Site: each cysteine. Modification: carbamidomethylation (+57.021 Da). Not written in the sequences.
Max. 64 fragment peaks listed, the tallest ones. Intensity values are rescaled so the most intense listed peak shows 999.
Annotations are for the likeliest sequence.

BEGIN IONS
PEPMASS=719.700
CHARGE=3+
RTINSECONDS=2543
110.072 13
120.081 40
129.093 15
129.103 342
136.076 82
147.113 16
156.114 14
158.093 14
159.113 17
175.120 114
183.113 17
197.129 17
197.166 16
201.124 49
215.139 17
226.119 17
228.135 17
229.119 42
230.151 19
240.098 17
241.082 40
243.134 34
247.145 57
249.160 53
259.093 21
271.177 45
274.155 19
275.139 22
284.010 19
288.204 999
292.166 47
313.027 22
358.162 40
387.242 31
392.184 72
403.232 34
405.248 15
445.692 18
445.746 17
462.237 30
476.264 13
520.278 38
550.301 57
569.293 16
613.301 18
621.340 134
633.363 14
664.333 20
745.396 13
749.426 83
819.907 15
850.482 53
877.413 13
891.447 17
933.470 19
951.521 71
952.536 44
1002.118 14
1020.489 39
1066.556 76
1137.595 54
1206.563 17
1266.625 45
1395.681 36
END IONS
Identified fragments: y(1) = 175.120 | y(2) = 288.204 | y(3) = 403.232 | y(4) = 550.301 | y(5) = 621.340 | y(6) = 749.426 | y(7) = 850.482 | y(8) = 951.521 | y(8) 2+ = 476.264 | y(9) = 1066.556 | y(10) = 1137.595 | y(10) 2+ = 569.293 | y(11) = 1266.625 | y(12) = 1395.681 | y(16) 2+ = 933.470 | b(2) = 292.166 | b(3) = 405.248 | b(4) = 520.278 | b(5) = 633.363 | b(7) = 891.447 | b(8) = 1020.489 | b(10) = 1206.563 | y(1)-NH3 = 158.093 | y(2)-NH3 = 271.177 | b(2)-H2O = 274.155 | b(2)-NH3 = 275.139 | b(3)-H2O = 387.242 | int. LD-CO = 201.124 | int. LE-CO = 215.139 | int. LD = 229.119 | int. TK = 230.151 | int. EE-H2O = 241.082 | int. LE = 243.134 | int. EE = 259.093 | int. DLE = 358.162 | int. YLD = 392.184 | int. KAFD = 462.237 | imm F = 120.081 | imm Y = 136.076
Proposed sequence: KYLDLEEEADTTKAFDLR
Reliability: 99%
Lower-ranked matches: none close
Elemental formula: C95H149N23O34; Share of listed intensity explained: 76%; Measured neutral mass: 2156.078 Da; Stretches of unproven order: K1-Y2

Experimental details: The specimen is from Homo sapiens. Fragmentation = HCD.